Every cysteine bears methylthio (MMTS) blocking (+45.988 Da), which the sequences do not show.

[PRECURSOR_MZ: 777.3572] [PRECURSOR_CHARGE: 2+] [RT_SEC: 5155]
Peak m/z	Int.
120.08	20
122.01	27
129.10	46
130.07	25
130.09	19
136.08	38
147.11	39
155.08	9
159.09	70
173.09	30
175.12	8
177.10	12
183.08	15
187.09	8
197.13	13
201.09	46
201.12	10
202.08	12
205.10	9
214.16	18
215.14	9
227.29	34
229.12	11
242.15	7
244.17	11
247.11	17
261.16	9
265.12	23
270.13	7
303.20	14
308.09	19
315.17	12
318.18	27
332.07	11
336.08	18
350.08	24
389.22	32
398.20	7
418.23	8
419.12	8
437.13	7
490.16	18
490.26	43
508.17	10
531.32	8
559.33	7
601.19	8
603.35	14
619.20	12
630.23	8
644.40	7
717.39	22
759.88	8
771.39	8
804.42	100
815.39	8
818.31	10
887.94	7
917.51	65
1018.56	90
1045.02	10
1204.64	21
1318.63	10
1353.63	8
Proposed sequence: EACWTISNITAGNK
Conf.: 99%
Close rivals: none found
Formula: C65H104N18O22S2 | Calculated mass: 1552.7014 Da | Intensity explained: 67% | Bond coverage: 12 of 13 | Precursor neutral mass: 1552.700 Da
Annotation:
804.42,y(8)
1018.56,y(10)
159.09,immonium W
917.51,y(9)
201.09,b(2)
129.10,y(1)-H2O
490.26,y(5)
147.11,y(1)
389.22,y(4)
173.09,a(2)
318.18,y(3)
350.08,b(3)
717.39,y(7)
1204.64,y(11)
308.09,internal-CW-CO
130.09,y(1)-NH3
336.08,internal-CW
183.08,b(2)-H2O
603.35,y(6)
197.13,internal-TI-H2O
202.08,internal-SN
619.20,b(5)-H2O
315.17,internal-ISN
332.07,b(3)-H2O
201.12,internal-IS
508.17,internal-ACWT
215.14,internal-TI
261.16,y(2)
419.12,internal-CWT-H2O
1353.63,y(12)
437.13,internal-CWT

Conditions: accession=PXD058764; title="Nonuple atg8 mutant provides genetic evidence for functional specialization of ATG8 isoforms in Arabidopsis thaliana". Derived from Arabidopsis thaliana. The sample: strain: Col-0; material: seedlings, 7-day-old; extract: streptavidin pull-down of biotinylated proteins, on-bead trypsin digest. Protease used: trypsin. Instrument = Orbitrap Exploris 480; fragmentation = HCD.